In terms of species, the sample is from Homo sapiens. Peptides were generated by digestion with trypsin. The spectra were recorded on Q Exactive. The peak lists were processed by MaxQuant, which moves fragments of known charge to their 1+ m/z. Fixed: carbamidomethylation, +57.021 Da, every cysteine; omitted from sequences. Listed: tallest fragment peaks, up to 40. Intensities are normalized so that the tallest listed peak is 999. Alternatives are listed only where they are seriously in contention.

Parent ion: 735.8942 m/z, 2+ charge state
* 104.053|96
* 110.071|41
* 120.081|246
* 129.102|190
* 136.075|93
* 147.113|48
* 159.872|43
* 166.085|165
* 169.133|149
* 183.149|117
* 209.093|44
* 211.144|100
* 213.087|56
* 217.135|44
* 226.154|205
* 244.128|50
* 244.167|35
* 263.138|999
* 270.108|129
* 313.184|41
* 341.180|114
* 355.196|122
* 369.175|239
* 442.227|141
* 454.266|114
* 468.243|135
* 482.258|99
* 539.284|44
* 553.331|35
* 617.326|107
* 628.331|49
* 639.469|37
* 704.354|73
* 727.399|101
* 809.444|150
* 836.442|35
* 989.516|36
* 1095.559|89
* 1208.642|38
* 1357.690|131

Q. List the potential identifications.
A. IPDGVVSVSPKEPF [0.99]

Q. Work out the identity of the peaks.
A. {"immonium F": 120.081, "y1": 166.085, "a2": 183.149, "b2": 211.144, "int PD": 213.087, "int PK": 226.154, "y2": 263.138, "int PDG": 270.108, "int SPK": 313.184, "int PKE": 355.196, "int PDGV": 369.175, "int SPKE": 442.227, "a5": 454.266, "int PDGVV": 468.243, "b5": 482.258, "y5": 617.326, "y6": 704.354, "b9-H2O": 836.442, "y9": 989.516, "b12": 1208.642, "y13": 1357.690}

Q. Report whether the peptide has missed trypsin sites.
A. 1 missed: after K11.